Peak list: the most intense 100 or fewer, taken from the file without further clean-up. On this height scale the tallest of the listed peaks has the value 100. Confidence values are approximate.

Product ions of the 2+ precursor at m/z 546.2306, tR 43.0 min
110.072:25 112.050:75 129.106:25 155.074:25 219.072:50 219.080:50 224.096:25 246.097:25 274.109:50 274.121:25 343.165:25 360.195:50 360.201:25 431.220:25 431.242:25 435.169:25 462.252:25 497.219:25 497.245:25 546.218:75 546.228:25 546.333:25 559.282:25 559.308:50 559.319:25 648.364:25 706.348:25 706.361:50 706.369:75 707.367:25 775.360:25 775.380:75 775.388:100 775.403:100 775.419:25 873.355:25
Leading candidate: M[+15.9949]AS[+79.9663]FGAAGAGR
Match confidence: 99%
Alternatives: -
PTMs: oxidation on M1 and phosphorylation on S3
Cleavages seen: 4 of 10
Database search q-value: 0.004
Neutral mass: 1090.447 Da
Order not fixed by the main ion series: M1-A2, F4-A6, G8-R11
Fragment matches:
775.39	y9-H3PO4
546.22	prec^2+
219.08	b2
706.36	y8
360.20	y4
431.24	y5
435.17	b4-H3PO4
707.37	y8 iso1
873.36	y9

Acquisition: Species sampled: Chlamydomonas reinhardtii. Protease: trypsin. Recorded on TripleTOF 5600.